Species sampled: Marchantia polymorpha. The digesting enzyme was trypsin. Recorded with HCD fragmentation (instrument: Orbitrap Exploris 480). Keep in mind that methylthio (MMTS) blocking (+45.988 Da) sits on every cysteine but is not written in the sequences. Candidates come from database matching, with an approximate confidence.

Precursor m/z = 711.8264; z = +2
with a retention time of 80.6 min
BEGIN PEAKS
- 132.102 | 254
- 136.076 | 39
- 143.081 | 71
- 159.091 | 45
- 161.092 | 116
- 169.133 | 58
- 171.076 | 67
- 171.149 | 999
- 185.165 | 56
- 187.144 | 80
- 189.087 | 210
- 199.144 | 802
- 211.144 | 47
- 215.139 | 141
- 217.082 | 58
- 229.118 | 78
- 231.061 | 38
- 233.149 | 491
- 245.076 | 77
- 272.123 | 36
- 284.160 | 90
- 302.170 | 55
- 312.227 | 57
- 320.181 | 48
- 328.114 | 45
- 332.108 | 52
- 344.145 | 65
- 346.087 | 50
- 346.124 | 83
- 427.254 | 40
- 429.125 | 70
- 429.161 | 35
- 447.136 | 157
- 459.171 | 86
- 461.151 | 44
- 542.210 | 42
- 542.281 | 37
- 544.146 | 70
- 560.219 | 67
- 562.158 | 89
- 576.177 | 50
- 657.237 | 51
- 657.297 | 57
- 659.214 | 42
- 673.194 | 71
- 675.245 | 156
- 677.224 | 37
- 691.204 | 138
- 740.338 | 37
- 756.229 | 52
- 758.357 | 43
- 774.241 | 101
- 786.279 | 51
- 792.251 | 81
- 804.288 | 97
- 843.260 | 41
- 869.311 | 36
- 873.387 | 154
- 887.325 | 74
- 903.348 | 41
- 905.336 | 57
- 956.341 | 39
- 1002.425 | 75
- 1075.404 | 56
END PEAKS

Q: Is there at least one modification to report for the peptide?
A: No modifications to list.

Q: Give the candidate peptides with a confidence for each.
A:
#1 VVIDDDTDETSTL [high, 99%]

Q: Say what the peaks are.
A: 132.102 y1, 233.149 y2, 320.181 y3, 199.144 b2, 312.227 b3, 427.254 b4, 542.281 b5, 758.357 b7, 873.387 b8, 1002.425 b9, 215.139 y2-18, 302.170 y3-18, 740.338 b7-18, 171.149 a2, 161.092 internal-TS-28, 171.076 internal-TS-18, 189.087 internal-TS, 217.082 internal-DT, 229.118 internal-ID, 231.061 internal-DD, 245.076 internal-DE, 328.114 internal-TDE-18, 332.108 internal-DDT, 344.145 internal-IDD, 346.087 internal-DDD, 346.124 internal-TDE, 447.136 internal-DDDT, 459.171 internal-IDDD, 461.151 internal-DTDE

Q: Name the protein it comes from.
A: Uncharacterized protein (AXG93_1823s1020, A0A176VWK6), residues 1760 to 1772.

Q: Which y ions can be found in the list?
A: y1, y2 and y3.

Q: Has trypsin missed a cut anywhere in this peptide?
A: No missed cleavages.

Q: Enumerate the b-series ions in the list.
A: b2, b3, b4, b5, b7, b8 and b9.